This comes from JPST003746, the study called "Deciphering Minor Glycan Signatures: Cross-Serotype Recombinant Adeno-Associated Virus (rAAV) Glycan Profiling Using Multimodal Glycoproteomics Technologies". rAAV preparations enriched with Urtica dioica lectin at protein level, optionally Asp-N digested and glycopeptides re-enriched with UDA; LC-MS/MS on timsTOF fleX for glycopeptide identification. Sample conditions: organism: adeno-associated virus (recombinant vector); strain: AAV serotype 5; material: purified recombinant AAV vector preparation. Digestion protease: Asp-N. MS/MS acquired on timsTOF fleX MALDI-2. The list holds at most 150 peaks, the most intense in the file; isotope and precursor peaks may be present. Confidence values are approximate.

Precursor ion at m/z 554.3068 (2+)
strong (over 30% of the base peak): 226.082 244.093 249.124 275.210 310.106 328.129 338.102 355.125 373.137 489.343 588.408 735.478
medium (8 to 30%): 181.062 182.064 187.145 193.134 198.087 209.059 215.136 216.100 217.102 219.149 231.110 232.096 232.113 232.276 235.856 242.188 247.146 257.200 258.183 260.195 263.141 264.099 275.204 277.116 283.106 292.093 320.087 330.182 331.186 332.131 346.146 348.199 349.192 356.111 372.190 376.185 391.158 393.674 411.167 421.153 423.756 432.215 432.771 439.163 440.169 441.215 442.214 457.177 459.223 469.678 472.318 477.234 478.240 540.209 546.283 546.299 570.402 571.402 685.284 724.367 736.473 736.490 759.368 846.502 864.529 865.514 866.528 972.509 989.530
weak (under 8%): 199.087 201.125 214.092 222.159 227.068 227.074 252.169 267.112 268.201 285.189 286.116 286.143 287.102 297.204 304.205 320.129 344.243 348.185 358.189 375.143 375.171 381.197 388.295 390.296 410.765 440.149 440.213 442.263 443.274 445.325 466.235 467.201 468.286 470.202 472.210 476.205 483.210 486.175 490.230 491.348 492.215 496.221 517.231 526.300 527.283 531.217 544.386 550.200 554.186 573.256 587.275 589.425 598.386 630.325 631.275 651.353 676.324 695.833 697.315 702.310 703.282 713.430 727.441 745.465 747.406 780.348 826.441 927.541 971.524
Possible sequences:
  DQEVFLKTK (75%)
  DQEFVLKTK (5%)
  other (20%)
These differ by one swap of neighbours.
Measured neutral mass: 1106.599 Da
Peak assignments for the first candidate: a2 at 216.100; b2-H2O at 226.082; b2-NH3 at 227.068; b2 at 244.093; b3-H2O at 355.125; b3-NH3 at 356.111; b3 at 373.137; y7-H2O 2+ at 423.756; y7 2+ at 432.771; b4 at 472.210; y4-NH3 at 472.318; y4 at 489.343; y6 at 735.478; y7-H2O at 846.502; y7 at 864.529